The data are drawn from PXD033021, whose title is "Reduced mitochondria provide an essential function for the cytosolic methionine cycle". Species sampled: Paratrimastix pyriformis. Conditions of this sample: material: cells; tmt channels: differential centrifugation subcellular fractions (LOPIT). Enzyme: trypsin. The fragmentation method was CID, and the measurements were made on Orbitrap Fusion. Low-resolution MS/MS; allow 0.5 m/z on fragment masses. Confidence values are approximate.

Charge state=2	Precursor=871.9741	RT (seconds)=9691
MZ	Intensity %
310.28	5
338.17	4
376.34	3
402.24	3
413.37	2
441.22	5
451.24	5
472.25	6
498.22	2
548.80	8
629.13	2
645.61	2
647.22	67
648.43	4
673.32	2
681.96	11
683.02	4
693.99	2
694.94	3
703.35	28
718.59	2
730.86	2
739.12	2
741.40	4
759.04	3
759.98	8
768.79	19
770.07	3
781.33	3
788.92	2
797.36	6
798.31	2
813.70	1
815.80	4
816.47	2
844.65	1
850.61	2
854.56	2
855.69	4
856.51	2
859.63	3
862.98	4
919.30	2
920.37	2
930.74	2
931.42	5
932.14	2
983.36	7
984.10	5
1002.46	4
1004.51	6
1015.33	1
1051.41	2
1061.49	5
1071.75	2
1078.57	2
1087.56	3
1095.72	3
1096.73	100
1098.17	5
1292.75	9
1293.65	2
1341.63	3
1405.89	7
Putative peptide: [TMT6plex]-TAPLEQNIPVLMGM
Confidence: high
Chemical formula: C74[13C]4H132N17[15N]O22S2 | Theoretical neutral mass: 1741.9310 Da | Mass error: +1.5 ppm | Share of listed intensity explained: 51% | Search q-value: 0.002 | Protein match: Glucose-6-phosphate isomerase (GPI, A0SNW8) | Cleavage: one end was not made by the enzyme | Order taken from the database: T1-A2, P3-E5, Q6-N7, P9-V10, M12-M14
Matched peaks: 338.17 -> y3 | 451.24 -> y4 | 647.22 -> y6 | 1002.46 -> y9 | 1341.63 -> y12 | 402.24 -> b2 | 741.40 -> b5 | 983.36 -> b7 | 1096.73 -> b8 | 1292.75 -> b10 | 1405.89 -> b11 | 862.98 -> p-H2O^2 | 1293.65 -> b10 iso1